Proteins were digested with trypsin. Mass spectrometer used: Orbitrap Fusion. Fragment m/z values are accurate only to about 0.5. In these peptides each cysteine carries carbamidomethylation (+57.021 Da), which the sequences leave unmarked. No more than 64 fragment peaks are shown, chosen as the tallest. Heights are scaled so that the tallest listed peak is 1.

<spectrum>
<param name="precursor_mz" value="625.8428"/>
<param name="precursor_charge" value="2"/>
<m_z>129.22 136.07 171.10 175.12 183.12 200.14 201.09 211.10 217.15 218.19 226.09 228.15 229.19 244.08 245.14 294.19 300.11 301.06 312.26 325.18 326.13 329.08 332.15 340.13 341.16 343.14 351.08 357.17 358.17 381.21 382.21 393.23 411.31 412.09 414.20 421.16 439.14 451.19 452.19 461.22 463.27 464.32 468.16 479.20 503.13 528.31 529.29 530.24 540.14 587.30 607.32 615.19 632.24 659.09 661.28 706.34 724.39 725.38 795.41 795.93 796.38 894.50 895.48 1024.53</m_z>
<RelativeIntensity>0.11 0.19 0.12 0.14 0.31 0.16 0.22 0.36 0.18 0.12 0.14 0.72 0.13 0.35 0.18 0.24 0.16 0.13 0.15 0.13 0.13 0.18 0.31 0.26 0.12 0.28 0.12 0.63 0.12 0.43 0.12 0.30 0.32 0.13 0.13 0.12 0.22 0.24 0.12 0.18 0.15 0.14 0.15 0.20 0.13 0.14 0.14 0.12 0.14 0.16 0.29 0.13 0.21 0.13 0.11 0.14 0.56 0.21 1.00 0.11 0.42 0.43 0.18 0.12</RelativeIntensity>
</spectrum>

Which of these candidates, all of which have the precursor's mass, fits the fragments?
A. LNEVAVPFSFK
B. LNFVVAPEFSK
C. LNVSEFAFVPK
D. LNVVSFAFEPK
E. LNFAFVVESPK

Candidate A. Series b and y, matched ions: 8 for A, 5 for B, 4 for C, 2 for D and 3 for E.

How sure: 99%
Matched peaks: 200.14 -> a2 | 211.10 -> b2-NH3 | 228.15 -> b2 | 294.19 -> y2 | 329.08 -> a3 | 340.13 -> b3-NH3 | 357.17 -> b3 | 358.17 -> b3 M+1 | 381.21 -> y3 | 382.21 -> y3 M+1 | 439.14 -> b4-NH3 | 528.31 -> y4 | 607.32 -> y5-H2O | 706.34 -> b7-NH3 or y6-H2O | 724.39 -> y6 | 725.38 -> y6 M+1 | 795.41 -> y7 | 894.50 -> y8 | 895.48 -> y8 M+1